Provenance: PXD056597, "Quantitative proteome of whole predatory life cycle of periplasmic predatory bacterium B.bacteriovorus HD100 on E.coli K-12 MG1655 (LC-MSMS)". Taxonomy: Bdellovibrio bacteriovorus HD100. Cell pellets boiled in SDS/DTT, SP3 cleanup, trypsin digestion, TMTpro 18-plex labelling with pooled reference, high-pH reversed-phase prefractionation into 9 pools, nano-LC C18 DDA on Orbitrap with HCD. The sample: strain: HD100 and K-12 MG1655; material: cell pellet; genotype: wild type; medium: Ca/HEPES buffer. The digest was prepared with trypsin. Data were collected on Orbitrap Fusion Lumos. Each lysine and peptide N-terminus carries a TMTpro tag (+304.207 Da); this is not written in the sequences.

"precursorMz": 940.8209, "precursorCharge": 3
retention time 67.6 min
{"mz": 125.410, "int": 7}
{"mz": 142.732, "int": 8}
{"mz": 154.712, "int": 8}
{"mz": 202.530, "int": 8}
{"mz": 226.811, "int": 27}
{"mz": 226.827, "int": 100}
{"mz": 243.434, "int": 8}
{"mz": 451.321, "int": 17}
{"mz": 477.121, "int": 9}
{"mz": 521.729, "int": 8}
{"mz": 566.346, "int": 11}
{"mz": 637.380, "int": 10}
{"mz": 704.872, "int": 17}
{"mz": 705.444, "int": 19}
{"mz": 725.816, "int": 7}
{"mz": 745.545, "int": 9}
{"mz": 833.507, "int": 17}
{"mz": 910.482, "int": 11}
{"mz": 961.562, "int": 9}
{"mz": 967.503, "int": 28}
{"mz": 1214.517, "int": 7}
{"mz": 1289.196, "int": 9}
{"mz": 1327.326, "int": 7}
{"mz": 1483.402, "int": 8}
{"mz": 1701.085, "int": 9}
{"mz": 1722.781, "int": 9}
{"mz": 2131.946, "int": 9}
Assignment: TVSIQQDFNATSSAVGGTDADK
How sure: 0.90
Modifications: only the fixed ones
Formula: C107[13C]14H196N28[15N]4O44
Monoisotopic mass: 2819.4434 Da
Protein: Uncharacterized protein (Bd0739, Q6MPV1)
Species: Bdellovibrio bacteriovorus
Neutral mass: 2819.441 Da
Residues the ladder does not order: T1-I4, D7-V15, G17-D19
Ion assignments: [(451.321, "y1"), (566.346, "y2"), (637.380, "y3"), (910.482, "y6"), (967.503, "y7"), (705.444, "b4"), (833.507, "b5"), (961.562, "b6")]